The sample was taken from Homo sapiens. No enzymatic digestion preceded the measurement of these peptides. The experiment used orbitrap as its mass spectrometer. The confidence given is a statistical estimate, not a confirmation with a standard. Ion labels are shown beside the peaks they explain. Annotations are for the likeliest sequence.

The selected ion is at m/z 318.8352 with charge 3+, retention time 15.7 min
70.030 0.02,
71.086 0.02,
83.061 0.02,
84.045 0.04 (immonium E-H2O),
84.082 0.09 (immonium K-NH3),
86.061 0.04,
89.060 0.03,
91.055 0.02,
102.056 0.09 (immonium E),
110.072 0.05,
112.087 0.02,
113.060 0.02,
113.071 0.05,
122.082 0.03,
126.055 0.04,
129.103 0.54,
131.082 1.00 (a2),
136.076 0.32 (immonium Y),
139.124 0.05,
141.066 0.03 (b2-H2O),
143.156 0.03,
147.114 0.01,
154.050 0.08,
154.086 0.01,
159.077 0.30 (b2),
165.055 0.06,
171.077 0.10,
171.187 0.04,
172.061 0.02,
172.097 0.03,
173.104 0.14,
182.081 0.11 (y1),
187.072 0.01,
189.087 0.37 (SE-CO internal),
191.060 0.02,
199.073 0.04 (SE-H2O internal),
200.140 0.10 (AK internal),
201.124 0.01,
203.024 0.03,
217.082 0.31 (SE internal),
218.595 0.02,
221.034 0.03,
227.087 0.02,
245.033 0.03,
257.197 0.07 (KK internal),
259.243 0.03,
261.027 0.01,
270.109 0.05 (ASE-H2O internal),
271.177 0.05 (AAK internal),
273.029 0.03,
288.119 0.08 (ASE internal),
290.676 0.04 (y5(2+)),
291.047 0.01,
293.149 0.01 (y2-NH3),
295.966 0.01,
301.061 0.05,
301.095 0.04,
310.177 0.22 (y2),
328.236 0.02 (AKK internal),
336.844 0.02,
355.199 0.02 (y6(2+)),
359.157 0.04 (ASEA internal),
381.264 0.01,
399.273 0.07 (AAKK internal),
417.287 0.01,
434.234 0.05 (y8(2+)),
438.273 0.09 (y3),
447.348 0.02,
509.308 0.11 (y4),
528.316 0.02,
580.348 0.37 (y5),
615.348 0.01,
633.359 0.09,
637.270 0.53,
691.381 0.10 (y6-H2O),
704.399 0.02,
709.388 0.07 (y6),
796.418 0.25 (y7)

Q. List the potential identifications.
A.
1. SASEAAKKY (very high)